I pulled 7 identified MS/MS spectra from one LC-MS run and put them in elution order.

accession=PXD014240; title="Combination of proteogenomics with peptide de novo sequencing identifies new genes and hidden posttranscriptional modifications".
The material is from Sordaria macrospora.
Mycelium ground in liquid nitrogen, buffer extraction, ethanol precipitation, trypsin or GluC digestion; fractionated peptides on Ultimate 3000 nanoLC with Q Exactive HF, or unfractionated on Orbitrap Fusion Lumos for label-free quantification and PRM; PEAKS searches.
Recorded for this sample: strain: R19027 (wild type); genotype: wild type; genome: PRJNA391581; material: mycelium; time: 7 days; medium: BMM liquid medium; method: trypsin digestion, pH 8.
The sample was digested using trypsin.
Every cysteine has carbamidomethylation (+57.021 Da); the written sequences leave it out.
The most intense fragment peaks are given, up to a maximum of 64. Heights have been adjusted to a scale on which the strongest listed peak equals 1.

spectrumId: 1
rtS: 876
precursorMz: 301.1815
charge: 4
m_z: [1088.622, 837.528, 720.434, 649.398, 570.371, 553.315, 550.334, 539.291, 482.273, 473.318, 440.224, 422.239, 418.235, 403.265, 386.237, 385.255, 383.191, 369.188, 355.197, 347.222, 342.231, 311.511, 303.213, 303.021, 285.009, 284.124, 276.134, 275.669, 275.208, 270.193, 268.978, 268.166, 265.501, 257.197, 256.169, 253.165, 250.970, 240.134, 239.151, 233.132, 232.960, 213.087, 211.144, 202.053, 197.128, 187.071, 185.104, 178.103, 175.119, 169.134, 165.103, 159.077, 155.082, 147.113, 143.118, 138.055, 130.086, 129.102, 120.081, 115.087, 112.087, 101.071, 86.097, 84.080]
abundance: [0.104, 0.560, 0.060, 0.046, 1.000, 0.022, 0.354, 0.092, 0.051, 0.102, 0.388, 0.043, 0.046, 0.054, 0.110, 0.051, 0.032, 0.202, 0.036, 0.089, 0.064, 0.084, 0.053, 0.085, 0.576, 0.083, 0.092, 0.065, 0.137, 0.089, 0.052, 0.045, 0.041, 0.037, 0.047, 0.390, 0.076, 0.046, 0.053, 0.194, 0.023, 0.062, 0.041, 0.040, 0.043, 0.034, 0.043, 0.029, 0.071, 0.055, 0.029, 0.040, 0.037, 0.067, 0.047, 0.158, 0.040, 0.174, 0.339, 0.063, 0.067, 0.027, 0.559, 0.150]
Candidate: IRPDAVFQKK 0.99
Calculated monoisotopic mass: 1200.6979 Da
Organism: Sordaria macrospora
Order not fixed by the main ion series: none
Annotated peaks:
* 84.080 = imm K-NH3
* 86.097 = imm L/I
* 101.071 = imm Q
* 112.087 = imm R-NH3
* 120.081 = imm F
* 129.102 = y1-H2O
* 130.086 = y1-NH3
* 147.113 = y1
* 175.119 = b3-H2O++
* 253.165 = b2-NH3
* 257.197 = y2-H2O
* 270.193 = b2
* 275.208 = y2
* 275.669 = y4++
* 284.124 = PDA internal
* 311.511 = y8+++
* 369.188 = RPD internal
* 383.191 = PDAV internal
* 385.255 = y3-H2O
* 386.237 = y3-NH3
* 403.265 = y3
* 418.235 = y7++
* 440.224 = RPDA internal
* 482.273 = b4
* 550.334 = y4
* 553.315 = b5
* 649.398 = y5
* 720.434 = y6
* 1088.622 = y9

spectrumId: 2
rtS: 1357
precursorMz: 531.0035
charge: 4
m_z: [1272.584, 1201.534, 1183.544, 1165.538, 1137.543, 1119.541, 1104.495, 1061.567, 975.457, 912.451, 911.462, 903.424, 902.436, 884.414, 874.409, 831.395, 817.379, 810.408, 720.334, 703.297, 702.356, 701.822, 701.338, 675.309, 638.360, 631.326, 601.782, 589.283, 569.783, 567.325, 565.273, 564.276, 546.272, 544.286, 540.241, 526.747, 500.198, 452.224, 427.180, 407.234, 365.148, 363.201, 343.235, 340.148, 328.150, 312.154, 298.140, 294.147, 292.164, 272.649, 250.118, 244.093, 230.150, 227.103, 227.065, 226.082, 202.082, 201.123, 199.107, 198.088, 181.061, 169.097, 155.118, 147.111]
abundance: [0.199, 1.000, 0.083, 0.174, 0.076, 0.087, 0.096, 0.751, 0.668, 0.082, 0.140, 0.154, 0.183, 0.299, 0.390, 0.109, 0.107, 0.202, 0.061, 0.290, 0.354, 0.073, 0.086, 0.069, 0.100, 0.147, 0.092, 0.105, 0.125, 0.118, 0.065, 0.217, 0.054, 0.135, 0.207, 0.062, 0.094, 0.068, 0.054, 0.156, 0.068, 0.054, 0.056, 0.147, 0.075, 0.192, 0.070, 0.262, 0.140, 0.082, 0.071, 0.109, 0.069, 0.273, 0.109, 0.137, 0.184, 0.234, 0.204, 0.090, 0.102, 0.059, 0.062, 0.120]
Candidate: QDISNYKAPETGDASHLM[Oxidation]K 0.99
Calculated monoisotopic mass: 2119.9844 Da
Organism: Sordaria macrospora
Order not fixed by the main ion series: Q1-D2, I3-K7
Annotated peaks:
* 147.111 = y1
* 169.097 = AP internal
* 199.107 = PE-CO internal
* 201.123 = IS internal
* 202.082 = SN internal
* 226.082 = b2-H2O
* 227.065 = b2-NH3
* 227.103 = PE internal
* 230.150 = y2-CH4SO
* 244.093 = b2
* 272.649 = y4++
* 292.164 = YK internal
* 294.147 = y2
* 298.140 = APE internal
* 328.150 = PET internal
* 340.148 = b3-NH3
* 343.235 = y3-CH4SO
* 363.201 = YKA internal
* 407.234 = y3
* 427.180 = b4-NH3
* 500.198 = PETGD internal
* 526.747 = p-NH3++++
* 540.241 = b5-H2O
* 544.286 = y4
* 565.273 = b10-NH3++
* 567.325 = y5-CH4SO
* 631.326 = y5
* 638.360 = y6-CH4SO
* 701.822 = b13-NH3++
* 702.356 = y6
* 703.297 = b6-H2O
* 810.408 = y8-CH4SO
* 817.379 = y7
* 831.395 = b7-H2O
* 874.409 = y8
* 902.436 = b8-H2O
* 903.424 = b8-NH3
* 975.457 = y9
* 1104.495 = y10
* 1137.543 = y11-CH4SO
* 1183.544 = y11-H2O
* 1201.534 = y11
* 1272.584 = y12

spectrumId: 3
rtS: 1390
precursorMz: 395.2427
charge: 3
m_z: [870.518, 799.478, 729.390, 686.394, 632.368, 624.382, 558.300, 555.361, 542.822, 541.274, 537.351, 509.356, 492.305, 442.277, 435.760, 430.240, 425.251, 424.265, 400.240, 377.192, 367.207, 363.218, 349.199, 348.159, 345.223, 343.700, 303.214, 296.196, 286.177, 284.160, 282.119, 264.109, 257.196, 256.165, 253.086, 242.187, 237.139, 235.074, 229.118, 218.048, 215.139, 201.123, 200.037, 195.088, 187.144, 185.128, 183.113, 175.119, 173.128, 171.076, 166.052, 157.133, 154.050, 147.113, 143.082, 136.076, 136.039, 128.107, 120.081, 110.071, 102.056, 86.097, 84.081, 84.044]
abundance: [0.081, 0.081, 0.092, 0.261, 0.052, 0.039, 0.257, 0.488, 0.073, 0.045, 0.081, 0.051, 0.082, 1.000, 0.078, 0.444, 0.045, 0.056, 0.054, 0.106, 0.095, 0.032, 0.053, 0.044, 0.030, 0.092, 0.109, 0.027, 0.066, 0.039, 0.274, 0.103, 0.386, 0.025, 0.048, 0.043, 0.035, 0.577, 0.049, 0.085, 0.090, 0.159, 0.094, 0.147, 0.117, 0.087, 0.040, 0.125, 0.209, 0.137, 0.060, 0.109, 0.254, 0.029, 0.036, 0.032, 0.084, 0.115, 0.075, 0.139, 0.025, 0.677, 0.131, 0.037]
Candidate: VTLAIKQPSAR 0.99
Calculated monoisotopic mass: 1182.7085 Da
Organism: Sordaria macrospora
Order not fixed by the main ion series: P8-A10
Annotated peaks:
* 84.044 = imm Q-NH3
* 84.081 = imm K-NH3
* 86.097 = imm L/I
* 173.128 = a2
* 175.119 = y1
* 183.113 = b2-H2O
* 201.123 = b2
* 286.177 = TLA internal
* 296.196 = b3-H2O
* 343.700 = y6++
* 400.240 = y7++
* 430.240 = y4
* 435.760 = y8++
* 492.305 = y9++
* 541.274 = y5-NH3
* 542.822 = y10++
* 558.300 = y5
* 686.394 = y6
* 799.478 = y7
* 870.518 = y8

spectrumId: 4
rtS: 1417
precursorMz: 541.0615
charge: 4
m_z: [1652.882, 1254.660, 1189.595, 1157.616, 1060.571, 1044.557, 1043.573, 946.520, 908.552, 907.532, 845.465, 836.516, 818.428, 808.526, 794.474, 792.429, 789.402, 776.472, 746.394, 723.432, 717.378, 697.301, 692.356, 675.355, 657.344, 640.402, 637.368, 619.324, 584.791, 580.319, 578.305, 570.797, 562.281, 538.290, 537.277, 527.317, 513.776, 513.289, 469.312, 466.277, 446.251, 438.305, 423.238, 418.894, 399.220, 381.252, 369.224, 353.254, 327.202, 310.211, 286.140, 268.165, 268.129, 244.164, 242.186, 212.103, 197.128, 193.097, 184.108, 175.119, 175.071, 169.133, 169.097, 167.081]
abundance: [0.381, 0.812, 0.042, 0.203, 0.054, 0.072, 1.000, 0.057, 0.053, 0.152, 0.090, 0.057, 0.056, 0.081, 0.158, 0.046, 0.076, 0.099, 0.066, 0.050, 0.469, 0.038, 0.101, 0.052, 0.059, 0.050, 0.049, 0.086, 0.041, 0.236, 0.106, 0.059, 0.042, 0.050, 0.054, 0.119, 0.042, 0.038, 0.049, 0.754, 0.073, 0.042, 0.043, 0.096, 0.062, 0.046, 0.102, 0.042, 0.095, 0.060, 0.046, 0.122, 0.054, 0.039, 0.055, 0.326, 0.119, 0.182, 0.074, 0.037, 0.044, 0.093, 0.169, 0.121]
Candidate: APVIKPSTLPNPTKHNPPPR 0.99
Calculated monoisotopic mass: 2160.2168 Da
Organism: Sordaria macrospora
Order not fixed by the main ion series: A1-P2, P6-T8
Annotated peaks:
* 169.097 = b2
* 169.133 = PV-CO internal
* 175.119 = y1
* 184.108 = PN-CO internal
* 197.128 = PV internal
* 212.103 = PN internal
* 242.186 = IK internal
* 268.129 = PST-H2O internal
* 268.165 = b3
* 286.140 = PST internal
* 310.211 = PVI internal
* 327.202 = PTK internal
* 353.254 = a4
* 369.224 = y3
* 381.252 = b4
* 399.220 = PSTL internal
* 418.894 = y11+++
* 423.238 = y7++
* 438.305 = PVIK internal
* 466.277 = y4
* 513.289 = y9-H2O++
* 513.776 = y9-NH3++
* 570.797 = y10-NH3++
* 578.305 = PTKHN internal
* 580.319 = y5
* 619.324 = y11-NH3++
* 675.355 = PNPTKH internal
* 717.378 = y6
* 776.472 = b8-H2O
* 794.474 = b8
* 818.428 = y15-NH3++
* 845.465 = y7
* 946.520 = y8
* 1043.573 = y9
* 1157.616 = y10
* 1254.660 = y11
* 1652.882 = y15

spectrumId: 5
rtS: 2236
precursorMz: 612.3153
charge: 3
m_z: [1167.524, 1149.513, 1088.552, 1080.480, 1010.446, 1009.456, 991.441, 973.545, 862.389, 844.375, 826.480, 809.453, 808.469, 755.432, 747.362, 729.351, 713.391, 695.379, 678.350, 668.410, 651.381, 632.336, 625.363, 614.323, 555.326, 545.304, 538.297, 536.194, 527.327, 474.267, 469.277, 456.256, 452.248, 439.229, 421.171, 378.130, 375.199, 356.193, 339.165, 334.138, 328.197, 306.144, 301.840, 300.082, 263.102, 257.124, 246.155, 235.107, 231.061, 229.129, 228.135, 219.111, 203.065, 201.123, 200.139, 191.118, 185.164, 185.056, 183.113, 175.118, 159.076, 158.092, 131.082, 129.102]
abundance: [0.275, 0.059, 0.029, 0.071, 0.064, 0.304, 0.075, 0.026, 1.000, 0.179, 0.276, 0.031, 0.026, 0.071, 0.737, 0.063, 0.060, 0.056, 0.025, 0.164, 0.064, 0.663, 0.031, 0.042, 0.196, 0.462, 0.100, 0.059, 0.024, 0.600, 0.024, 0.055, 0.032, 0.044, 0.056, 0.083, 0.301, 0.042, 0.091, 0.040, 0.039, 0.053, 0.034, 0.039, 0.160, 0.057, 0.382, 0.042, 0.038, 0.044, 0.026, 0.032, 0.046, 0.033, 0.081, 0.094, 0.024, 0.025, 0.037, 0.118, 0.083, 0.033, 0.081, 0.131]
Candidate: AKQQVISAFDDSAVEAR 0.95
Calculated monoisotopic mass: 1833.9221 Da
Organism: Sordaria macrospora
Order not fixed by the main ion series: A1-K2, S7-A8
Annotated peaks:
* 131.082 = SA-CO internal
* 158.092 = y1-NH3
* 159.076 = SA internal
* 175.118 = y1
* 183.113 = b2-NH3
* 185.056 = DS-H2O internal
* 191.118 = AF-CO internal
* 200.139 = b2
* 201.123 = IS internal
* 203.065 = DS internal
* 219.111 = AF internal
* 228.135 = QV internal
* 229.129 = y2-NH3
* 231.061 = DD internal
* 235.107 = FD-CO internal
* 246.155 = y2
* 257.124 = QQ internal
* 263.102 = FD internal
* 306.144 = SAF internal
* 328.197 = b3
* 334.138 = AFD internal
* 356.193 = QQV internal
* 375.199 = y3
* 378.130 = FDD internal
* 421.171 = SAFD internal
* 439.229 = b4-NH3
* 456.256 = b4
* 469.277 = QQVI internal
* 474.267 = y4
* 527.327 = a5
* 538.297 = b5-NH3
* 545.304 = y5
* 555.326 = b5
* 614.323 = y6-H2O
* 632.336 = y6
* 651.381 = b6-NH3
* 668.410 = b6
* 729.351 = y7-H2O
* 747.362 = y7
* 808.469 = b8-H2O
* 809.453 = b8-NH3
* 826.480 = b8
* 844.375 = y8-H2O
* 862.389 = y8
* 973.545 = b9
* 991.441 = y9-H2O
* 1009.456 = y9
* 1149.513 = y11-H2O
* 1167.524 = y11

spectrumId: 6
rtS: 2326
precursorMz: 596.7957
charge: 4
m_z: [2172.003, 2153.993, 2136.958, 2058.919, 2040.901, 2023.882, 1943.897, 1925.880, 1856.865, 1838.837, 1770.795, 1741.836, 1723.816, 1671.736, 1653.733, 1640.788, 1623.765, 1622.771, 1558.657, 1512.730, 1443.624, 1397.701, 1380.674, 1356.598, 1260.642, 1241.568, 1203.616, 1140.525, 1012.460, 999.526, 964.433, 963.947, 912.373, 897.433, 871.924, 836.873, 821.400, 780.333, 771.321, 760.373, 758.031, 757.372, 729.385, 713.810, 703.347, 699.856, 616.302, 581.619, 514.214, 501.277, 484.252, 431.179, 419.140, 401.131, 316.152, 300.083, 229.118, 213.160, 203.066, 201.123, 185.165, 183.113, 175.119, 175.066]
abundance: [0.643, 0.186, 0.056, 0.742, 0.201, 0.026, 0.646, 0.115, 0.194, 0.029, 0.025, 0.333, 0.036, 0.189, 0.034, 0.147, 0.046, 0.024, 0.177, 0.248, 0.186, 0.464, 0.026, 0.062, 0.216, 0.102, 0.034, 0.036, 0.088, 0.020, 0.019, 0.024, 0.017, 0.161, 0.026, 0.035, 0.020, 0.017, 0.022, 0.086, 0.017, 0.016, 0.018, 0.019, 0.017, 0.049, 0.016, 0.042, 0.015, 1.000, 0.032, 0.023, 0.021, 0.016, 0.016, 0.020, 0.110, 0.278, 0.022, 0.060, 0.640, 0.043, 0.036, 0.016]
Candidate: IVLDSDTQDHGGFNRLDPQTR 0.99
Calculated monoisotopic mass: 2383.1516 Da
Organism: Sordaria macrospora
Order not fixed by the main ion series: I1-V2, G12-F13, N14-R15, P18-T20
Annotated peaks:
* 175.119 = y1
* 185.165 = a2
* 201.123 = LD-CO internal
* 203.066 = DS internal
* 213.160 = b2
* 229.118 = LD internal
* 316.152 = LDS internal
* 419.140 = DSDT internal
* 431.179 = LDSD internal
* 484.252 = y4-NH3
* 501.277 = y4
* 616.302 = y5
* 729.385 = y6
* 999.526 = y8
* 1203.616 = y10
* 1260.642 = y11
* 1380.674 = y12-NH3
* 1397.701 = y12
* 1512.730 = y13
* 1622.771 = y14-H2O
* 1623.765 = y14-NH3
* 1640.788 = y14
* 1723.816 = y15-H2O
* 1741.836 = y15
* 1838.837 = y16-H2O
* 1856.865 = y16
* 1925.880 = y17-H2O
* 1943.897 = y17
* 2040.901 = y18-H2O
* 2058.919 = y18
* 2153.993 = y19-H2O
* 2172.003 = y19

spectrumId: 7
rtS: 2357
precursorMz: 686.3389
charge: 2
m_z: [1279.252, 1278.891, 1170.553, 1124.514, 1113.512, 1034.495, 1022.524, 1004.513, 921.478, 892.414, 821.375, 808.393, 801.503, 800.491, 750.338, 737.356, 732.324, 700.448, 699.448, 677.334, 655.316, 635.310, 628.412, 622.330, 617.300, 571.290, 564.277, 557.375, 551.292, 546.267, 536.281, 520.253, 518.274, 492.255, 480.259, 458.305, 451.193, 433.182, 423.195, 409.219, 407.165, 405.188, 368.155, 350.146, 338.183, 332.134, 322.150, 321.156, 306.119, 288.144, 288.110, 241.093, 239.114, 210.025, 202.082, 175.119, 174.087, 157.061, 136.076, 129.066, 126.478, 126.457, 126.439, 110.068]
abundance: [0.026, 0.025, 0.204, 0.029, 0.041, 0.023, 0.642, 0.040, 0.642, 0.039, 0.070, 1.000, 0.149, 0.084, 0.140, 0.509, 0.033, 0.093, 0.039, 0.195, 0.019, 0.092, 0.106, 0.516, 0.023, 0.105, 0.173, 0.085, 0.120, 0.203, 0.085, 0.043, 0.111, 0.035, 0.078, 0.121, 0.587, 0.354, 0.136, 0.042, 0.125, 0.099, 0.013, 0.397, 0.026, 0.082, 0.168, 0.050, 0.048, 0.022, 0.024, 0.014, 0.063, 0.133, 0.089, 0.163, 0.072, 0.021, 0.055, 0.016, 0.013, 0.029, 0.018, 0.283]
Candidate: [Gln->pyro-Glu]-QTHTLADAAAAYR 0.99
Calculated monoisotopic mass: 1370.6579 Da
Organism: Sordaria macrospora
Order not fixed by the main ion series: Q1-H3
Annotated peaks:
* 136.076 = imm Y
* 175.119 = y1
* 239.114 = TH internal
* 321.156 = y2-NH3
* 322.150 = a3
* 332.134 = b3-H2O
* 338.183 = y2
* 350.146 = b3
* 409.219 = y3
* 423.195 = a4
* 433.182 = b4-H2O
* 451.193 = b4
* 480.259 = y4
* 536.281 = a5
* 546.267 = b5-H2O
* 551.292 = y5
* 564.277 = b5
* 571.290 = y11-H2O++
* 617.300 = b6-H2O
* 622.330 = y6
* 635.310 = b6
* 677.334 = p-H2O++
* 732.324 = b7-H2O
* 737.356 = y7
* 750.338 = b7
* 808.393 = y8
* 821.375 = b8
* 892.414 = b9
* 921.478 = y9
* 1004.513 = y10-H2O
* 1022.524 = y10
* 1034.495 = b11